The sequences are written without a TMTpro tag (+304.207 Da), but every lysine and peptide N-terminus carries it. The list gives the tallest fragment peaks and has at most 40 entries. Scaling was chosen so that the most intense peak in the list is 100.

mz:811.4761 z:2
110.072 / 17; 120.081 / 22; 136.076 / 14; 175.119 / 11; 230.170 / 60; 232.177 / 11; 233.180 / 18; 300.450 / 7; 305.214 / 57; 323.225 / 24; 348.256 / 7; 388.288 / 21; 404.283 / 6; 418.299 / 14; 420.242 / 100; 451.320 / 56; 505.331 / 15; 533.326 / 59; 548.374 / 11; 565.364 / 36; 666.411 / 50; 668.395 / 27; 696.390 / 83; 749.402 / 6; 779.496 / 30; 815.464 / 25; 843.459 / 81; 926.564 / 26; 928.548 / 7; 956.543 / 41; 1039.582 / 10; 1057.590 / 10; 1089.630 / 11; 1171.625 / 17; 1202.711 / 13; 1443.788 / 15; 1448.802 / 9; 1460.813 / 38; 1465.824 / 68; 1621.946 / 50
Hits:
#1 DLYFLTNK 0.99
Calculated monoisotopic mass: 1620.9372 Da
Protein: Protein EFR3 homolog A (EFR3A, Q14156)
Protein's organism: Homo sapiens
Order not shown by the fragments: none
Matched peaks:
451.32  y(1)
565.36  y(2)
666.41  y(3)
779.50  y(4)
926.56  y(5)
1089.63  y(6)
1202.71  y(7)
420.24  b(1)
533.33  b(2)
696.39  b(3)
843.46  b(4)
956.54  b(5)
1057.59  b(6)
1171.63  b(7)
1039.58  b(6)-H2O
505.33  a(2)
668.40  a(3)
815.46  a(4)
928.55  a(5)
1621.95  parent
120.08  imm F
136.08  imm Y
305.21  tag ion

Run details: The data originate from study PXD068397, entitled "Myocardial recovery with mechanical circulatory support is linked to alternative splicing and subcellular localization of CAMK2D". The sample is from Homo sapiens. The sample was digested using trypsin. Data acquired on Q Exactive HF-X. Fragment peaks have been charge-reduced to 1+ wherever their charge could be determined.